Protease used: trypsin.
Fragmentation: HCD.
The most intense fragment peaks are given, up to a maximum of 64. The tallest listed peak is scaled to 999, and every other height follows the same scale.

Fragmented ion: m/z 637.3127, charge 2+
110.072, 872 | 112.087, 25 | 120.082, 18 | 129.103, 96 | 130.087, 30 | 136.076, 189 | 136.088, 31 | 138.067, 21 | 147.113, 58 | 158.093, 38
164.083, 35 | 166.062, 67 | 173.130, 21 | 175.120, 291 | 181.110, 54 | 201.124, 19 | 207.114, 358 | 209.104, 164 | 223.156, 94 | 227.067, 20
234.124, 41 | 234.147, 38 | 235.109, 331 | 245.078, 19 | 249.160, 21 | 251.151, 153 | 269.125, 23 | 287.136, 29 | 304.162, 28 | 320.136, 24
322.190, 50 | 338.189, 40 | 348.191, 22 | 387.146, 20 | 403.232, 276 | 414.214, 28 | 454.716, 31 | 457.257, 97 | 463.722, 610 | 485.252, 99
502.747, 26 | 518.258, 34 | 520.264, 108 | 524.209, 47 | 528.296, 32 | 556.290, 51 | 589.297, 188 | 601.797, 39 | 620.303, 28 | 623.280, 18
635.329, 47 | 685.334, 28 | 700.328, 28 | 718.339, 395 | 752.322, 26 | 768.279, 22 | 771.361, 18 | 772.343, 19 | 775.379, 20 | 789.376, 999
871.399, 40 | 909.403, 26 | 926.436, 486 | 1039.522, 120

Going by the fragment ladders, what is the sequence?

Charge 2+ and m/z 637.3127 put the neutral mass of the precursor at 1272.611 Da.

y ladder, starting at 19.018 for water plus a proton, read from the C-terminus:
y1 175.120: +156.102 = R
y2 304.162: +129.042 = E
y3 403.232: +99.070 = V
y4 518.258: +115.026 = D
y5 589.297: +71.039 = A
y6 718.339: +129.042 = E
y7 789.376: +71.037 = A
y8 926.436: +137.060 = H
y9 1039.522: +113.086 = L/I
Difference between MH+ and the last y ion: 234.10 = a gap that could be A + Y, or F + S, or H + P

b ions, from the N-terminus, starting at a proton (1.007):
b2 235.109: +234.102 = a gap that could be A + Y, or F + S, or H + P
b3 348.191: +113.082 = L/I
b4 485.252: +137.061 = H
b5 556.290: +71.038 = A
b6 685.334: +129.044 = E
b? 871.399: +186.065 = a gap that could be W, or A + D, or E + G
From the final b ion to the whole peptide (MH+ minus water): 384.21 = an open gap

Putting the steps together: {234.102}LHAEADVER. This is not a full sequence. Mass does not tell L from I, so L stands for either.

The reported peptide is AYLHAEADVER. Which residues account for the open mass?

Gap 234.102 -> AY (234.100)
Calculated mass 1272.610 Da; observed 1272.611 Da.

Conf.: almost certain
Peak identities: 175.12: y1; 304.16: y2; 403.23: y3; 518.26: y4; 589.30: y5; 718.34: y6; 789.38: y7; 926.44: y8; 463.72: y8++; 1039.52: y9; 520.26: y9++; 601.80: y10++; 235.11: b2; 348.19: b3; 485.25: b4; 556.29: b5; 685.33: b6; 871.40: b8; 158.09: y1-NH3; 287.14: y2-NH3; 700.33: y6-H2O; 771.36: y7-H2O; 772.34: y7-NH3; 909.40: y8-NH3; 454.72: y8-H2O++; 207.11: a2; 457.26: a4; 528.30: a5; 181.11: int. HA-CO; 209.10: int. HA; 223.16: int. LH-CO; 251.15: int. LH; 322.19: int. LHA; 414.21: int. YLH; 110.07: imm H; 112.09: imm R-NH3; 136.08: imm Y